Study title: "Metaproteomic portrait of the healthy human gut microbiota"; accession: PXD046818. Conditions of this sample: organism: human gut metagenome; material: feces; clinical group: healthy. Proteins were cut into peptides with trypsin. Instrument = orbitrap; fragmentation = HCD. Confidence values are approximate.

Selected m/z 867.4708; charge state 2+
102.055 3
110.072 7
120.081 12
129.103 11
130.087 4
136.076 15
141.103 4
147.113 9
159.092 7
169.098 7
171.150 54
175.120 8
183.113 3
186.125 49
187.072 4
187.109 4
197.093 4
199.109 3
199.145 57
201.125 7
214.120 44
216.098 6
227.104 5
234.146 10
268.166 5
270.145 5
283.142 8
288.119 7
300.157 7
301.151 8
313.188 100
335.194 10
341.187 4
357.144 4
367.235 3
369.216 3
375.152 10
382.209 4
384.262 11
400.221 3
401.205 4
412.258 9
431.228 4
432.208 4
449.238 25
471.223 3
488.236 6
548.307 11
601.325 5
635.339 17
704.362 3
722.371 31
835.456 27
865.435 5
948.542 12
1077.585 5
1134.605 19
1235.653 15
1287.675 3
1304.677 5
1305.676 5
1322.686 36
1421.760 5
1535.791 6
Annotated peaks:
| m/z | ion |
|---|---|
| 147.113 | y1 |
| 234.146 | y2 |
| 335.194 | y3 |
| 449.238 | y4 |
| 548.307 | y5 |
| 635.339 | y6 |
| 722.371 | y7 |
| 835.456 | y8 |
| 948.542 | y9 |
| 1077.585 | y10 |
| 1134.605 | y11 |
| 1235.653 | y12 |
| 1322.686 | y13 |
| 1421.760 | y14 |
| 1535.791 | y15 |
| 199.145 | b2 |
| 313.188 | b3 |
| 412.258 | b4 |
| 129.103 | y1-H2O |
| 130.087 | y1-NH3 |
| 431.228 | y4-H2O |
| 432.208 | y4-NH3 |
| 704.362 | y7-H2O |
| 1304.677 | y13-H2O |
| 171.150 | a2 |
| 384.262 | a4 |
| 169.098 | VS-H2O internal |
| 183.113 | LS-H2O internal |
| 186.125 | VN-CO internal |
| 187.072 | GE internal |
| 187.109 | VS internal |
| 201.125 | LS internal |
| 214.120 | VN internal |
| 216.098 | NT internal |
| 283.142 | NVS-H2O internal |
| 288.119 | TGE internal |
| 300.157 | GEI internal |
| 301.151 | NVS internal |
| 375.152 | STGE internal |
| 400.221 | VNVS internal |
| 401.205 | TGEI internal |
| 102.055 | E immonium |
| 1305.676 | y13-H2O 13C |
Peptide candidates:
#1 VVNVSTGEILSSVNTSK: 0.99
PTMs: none
Theoretical neutral mass: 1732.9207 Da
Intensity explained: 85%
Bonds covered: 15 of 16